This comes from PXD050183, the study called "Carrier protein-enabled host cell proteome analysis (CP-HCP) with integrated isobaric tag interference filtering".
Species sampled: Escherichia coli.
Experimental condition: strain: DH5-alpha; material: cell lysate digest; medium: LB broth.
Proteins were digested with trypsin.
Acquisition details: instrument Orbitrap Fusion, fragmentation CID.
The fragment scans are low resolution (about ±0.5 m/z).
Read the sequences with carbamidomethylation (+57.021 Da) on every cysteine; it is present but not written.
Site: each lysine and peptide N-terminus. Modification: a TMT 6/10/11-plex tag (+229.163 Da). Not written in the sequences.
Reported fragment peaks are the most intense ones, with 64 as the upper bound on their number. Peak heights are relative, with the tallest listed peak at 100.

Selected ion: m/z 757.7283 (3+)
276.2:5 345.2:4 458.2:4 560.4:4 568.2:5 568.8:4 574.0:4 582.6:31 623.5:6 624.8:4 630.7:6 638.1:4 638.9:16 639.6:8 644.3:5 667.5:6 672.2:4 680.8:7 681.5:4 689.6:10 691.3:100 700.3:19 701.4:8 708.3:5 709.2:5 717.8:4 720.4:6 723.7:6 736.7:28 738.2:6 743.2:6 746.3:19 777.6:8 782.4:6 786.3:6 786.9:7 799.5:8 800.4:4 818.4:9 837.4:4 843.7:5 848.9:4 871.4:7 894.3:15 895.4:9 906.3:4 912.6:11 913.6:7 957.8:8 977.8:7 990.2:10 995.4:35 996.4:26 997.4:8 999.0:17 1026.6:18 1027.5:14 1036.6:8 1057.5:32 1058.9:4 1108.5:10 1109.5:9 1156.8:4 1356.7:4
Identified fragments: [(276.2, "y2"), (708.3, "y6"), (837.4, "y7"), (894.3, "y8"), (995.4, "y9"), (1108.5, "y10"), (623.5, "y11^2"), (736.7, "y13^2"), (700.3, "b4"), (799.5, "b5"), (912.6, "b6"), (1026.6, "b7"), (582.6, "b8^2"), (689.6, "b10^2"), (717.8, "b11^2"), (818.4, "b13^2"), (691.3, "y6-NH3"), (458.2, "a2"), (638.9, "b9^2 or y17^3"), (701.4, "b4 13C"), (800.4, "b5 13C"), (895.4, "y8 13C"), (913.6, "b6 13C"), (996.4, "y9 13C"), (1027.5, "b7 13C"), (1109.5, "y10 13C")]
Possible sequences: {"QQVDVINHLTGEAMTETR": 0.99}
Modified residues: only the fixed ones | Chemical formula: C92[13C]4H160N27[15N]O33S | Calculated mass: 2270.1528 Da | Precursor error: +4.5 ppm | Explained intensity: 61% | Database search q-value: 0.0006 | Source protein: Glyoxalase ElbB (elbB, P0ABU5) | Residues: 44-61 | Species: Escherichia coli | Order taken from the database: Q1-D4, M14-E16, T17-R18